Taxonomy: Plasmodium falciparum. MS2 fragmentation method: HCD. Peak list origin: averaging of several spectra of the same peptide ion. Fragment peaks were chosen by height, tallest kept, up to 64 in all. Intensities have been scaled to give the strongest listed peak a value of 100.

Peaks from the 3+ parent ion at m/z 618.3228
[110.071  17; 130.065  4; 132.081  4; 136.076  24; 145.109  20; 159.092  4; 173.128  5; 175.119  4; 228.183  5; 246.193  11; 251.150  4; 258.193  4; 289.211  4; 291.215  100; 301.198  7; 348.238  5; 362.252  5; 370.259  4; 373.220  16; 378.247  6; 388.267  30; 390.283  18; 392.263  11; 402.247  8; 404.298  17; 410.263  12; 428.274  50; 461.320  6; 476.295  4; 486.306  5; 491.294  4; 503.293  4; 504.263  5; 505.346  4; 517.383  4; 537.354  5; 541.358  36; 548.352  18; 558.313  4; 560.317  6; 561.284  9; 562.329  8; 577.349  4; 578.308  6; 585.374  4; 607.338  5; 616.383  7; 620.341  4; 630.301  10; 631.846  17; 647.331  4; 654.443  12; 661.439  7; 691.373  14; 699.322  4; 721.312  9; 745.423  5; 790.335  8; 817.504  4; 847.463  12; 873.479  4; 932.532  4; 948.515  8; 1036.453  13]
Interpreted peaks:
291.22 → y1
428.27 → y2
541.36 → y3
136.08 → imm. Y
145.11 → cleaved tag
110.07 → imm. H
373.22 → b2
1036.45 → b8
654.44 → y4
410.26 → y2-H2O
721.31 → b5
561.28 → b4
790.34 → b6-H2O
504.26 → b3
251.15 → LH internal
932.53 → y6
817.50 → y5
558.31 → y8-NH3++
258.19 → b1
ID: [iTRAQ4plex]-IDMGC[Carbamidomethyl]SLDYLLHK[iTRAQ4plex] (confidence 99%)